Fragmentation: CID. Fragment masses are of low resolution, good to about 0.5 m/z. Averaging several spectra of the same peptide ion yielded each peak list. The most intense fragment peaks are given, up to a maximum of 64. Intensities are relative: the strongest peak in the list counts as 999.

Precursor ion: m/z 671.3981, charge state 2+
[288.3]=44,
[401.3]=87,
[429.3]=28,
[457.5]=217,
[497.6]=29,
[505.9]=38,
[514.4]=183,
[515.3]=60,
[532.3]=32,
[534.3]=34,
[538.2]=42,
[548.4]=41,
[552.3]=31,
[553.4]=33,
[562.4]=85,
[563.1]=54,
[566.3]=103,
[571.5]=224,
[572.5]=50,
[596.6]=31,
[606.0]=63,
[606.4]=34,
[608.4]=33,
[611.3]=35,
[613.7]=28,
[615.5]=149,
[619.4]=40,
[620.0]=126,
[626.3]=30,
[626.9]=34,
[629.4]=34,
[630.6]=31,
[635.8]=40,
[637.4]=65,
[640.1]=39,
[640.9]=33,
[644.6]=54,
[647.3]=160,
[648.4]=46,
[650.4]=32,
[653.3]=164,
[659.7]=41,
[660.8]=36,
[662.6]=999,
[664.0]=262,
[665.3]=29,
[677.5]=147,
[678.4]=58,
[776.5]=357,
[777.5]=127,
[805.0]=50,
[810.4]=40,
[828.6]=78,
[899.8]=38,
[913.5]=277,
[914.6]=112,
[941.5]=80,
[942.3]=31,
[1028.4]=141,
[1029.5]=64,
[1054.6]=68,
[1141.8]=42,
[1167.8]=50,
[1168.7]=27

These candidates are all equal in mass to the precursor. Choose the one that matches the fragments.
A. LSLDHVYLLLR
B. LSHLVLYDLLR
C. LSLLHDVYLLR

Candidate A.

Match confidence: 99%
Assignments: precursor-H2O(2+) at 662.6; y6 at 776.5; y7 at 913.5; y9(2+) at 571.5; y7(2+) at 457.5; y4 at 514.4; b6-H2O at 647.3; y5 at 677.5; y6 isotope at 777.5; y7 isotope at 914.6; b5 at 566.3; y3 at 401.3; y9-H2O(2+) at 562.4; b8 at 941.5; b9 at 1054.6; a6 at 637.4; y4 isotope at 515.3; y5 isotope at 678.4; b10 at 1167.8; b6-H2O isotope at 648.4; y2 at 288.3; y9 at 1141.8; b7-H2O at 810.4; b6 at 665.3; b4 at 429.3; b10 isotope at 1168.7